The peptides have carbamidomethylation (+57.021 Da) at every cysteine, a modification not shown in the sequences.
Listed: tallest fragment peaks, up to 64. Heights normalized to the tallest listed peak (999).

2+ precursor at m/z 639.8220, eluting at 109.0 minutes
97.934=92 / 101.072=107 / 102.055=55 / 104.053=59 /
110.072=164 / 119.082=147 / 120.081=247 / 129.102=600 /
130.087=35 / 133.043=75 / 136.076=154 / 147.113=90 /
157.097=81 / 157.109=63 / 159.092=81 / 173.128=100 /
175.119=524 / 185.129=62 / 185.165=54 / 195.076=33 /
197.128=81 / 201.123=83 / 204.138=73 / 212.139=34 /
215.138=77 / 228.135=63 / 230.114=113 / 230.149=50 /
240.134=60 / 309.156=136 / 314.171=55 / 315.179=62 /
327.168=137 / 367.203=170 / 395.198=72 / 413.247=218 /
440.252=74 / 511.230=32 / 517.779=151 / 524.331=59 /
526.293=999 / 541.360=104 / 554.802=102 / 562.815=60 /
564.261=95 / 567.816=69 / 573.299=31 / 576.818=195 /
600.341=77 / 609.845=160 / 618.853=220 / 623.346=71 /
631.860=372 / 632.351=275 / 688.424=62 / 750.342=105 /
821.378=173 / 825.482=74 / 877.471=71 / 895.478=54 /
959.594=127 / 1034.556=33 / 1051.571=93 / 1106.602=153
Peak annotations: Q immonium 101.072 | a1 129.102 | y1-NH3 130.087 | y1 147.113 | b1 157.097 | W immonium 159.092 | a2 230.149 | b2-H2O 240.134 | b3-H2O 327.168 | b4-H2O 440.252 | y5 564.261 | y6 750.342 | y7 821.378
Likeliest peptide: [Carbamyl]-ITSIAWSQDSK [more likely than not, 70%]

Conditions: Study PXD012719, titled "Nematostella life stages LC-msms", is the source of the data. Origin (species): Nematostella vectensis. Proteins were digested with trypsin. Setup: Q Exactive, HCD.